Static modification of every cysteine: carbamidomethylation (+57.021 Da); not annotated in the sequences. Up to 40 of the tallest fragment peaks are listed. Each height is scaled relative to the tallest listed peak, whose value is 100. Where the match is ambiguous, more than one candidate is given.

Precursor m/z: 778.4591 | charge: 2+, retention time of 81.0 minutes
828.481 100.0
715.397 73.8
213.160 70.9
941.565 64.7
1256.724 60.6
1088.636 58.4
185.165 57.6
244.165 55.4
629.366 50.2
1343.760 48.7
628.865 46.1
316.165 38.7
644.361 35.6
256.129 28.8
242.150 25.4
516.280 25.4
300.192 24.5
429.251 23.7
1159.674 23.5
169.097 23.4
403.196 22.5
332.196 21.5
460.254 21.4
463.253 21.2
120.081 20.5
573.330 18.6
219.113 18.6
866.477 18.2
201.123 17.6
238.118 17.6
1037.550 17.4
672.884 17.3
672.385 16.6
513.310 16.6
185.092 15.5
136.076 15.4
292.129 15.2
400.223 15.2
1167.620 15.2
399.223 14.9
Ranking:
1. VLSPAFILAAESLPK	99%
Mass error: +1.0 ppm
Backbone bonds with an ion: 9 of 14
Protein: Collagen alpha-3(VI) chain (COL6A3, P12111)
Location: 987-1001
Observed mass: 1554.904 Da
Termini: one end was not made by the enzyme
Residues the ladder does not order: V1-L2, A10-L13, P14-K15
Peak assignments: 120.081 = imm. F | 169.097 = PA internal | 185.092 = SP internal | 185.165 = a2 | 201.123 = LS internal | 213.160 = b2 | 219.113 = AF internal | 238.118 = SPA-H2O internal | 244.165 = y2 | 256.129 = SPA internal | 300.192 = b3 | 316.165 = PAF internal | 332.196 = AFI internal | 403.196 = SPAF internal | 429.251 = PAFI internal | 628.865 = y12 2+ | 629.366 = y12 2+ isotope | 644.361 = y6 | 672.385 = y13 2+ | 672.884 = y13 2+ isotope | 715.397 = y7 | 828.481 = y8 | 941.565 = y9 | 1088.636 = y10 | 1159.674 = y11 | 1256.724 = y12 | 1343.760 = y13

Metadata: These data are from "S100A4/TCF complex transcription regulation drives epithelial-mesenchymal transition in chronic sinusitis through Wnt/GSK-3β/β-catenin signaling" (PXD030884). Sampled organism(s): Homo sapiens. Recorded for this sample: material: nasal mucosa tissue; clinical group: chronic rhinosinusitis. enzyme=trypsin. Instrument: Q Exactive HF; fragmentation: HCD.